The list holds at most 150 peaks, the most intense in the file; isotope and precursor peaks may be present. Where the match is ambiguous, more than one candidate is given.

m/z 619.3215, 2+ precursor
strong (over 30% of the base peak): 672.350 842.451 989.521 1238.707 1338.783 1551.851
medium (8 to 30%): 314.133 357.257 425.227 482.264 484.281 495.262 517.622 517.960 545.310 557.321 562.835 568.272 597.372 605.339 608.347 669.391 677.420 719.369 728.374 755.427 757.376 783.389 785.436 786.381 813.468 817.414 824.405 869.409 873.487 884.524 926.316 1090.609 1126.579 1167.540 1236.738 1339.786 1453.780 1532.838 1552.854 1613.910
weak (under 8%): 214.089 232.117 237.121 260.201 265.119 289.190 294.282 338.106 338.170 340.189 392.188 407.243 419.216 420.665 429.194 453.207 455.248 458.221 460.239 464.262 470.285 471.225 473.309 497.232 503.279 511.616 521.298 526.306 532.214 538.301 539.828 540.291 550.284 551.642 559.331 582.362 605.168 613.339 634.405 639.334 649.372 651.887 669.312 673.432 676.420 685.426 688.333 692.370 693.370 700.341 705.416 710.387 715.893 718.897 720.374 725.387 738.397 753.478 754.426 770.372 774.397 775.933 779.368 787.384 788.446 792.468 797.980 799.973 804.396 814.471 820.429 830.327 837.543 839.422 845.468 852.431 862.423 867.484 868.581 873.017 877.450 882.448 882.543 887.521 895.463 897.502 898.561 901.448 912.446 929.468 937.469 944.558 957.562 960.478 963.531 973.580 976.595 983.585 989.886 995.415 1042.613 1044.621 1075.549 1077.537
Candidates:
#1 FTFGLDWVPR	99%
Modifications: none | Formula: C61H84N14O14 | Precursor mass error: -0.6 ppm | Matched intensity: 18% | Bonds covered: 5 of 9 | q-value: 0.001 | Neutral mass: 1236.628 Da
Explained peaks: 989.521 [y8], 842.451 [y7], 672.350 [y5], 495.262 [y8 2+], 557.321 [y4], 785.436 [y6], 540.291 [y4-NH3], 453.207 [b4]

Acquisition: The sample comes from Mus musculus. The sample: extract: BONCAT-labelled protein enrichment (DBCO beads). The proteins underwent trypsin digestion. The measurements were made on timsTOF Pro.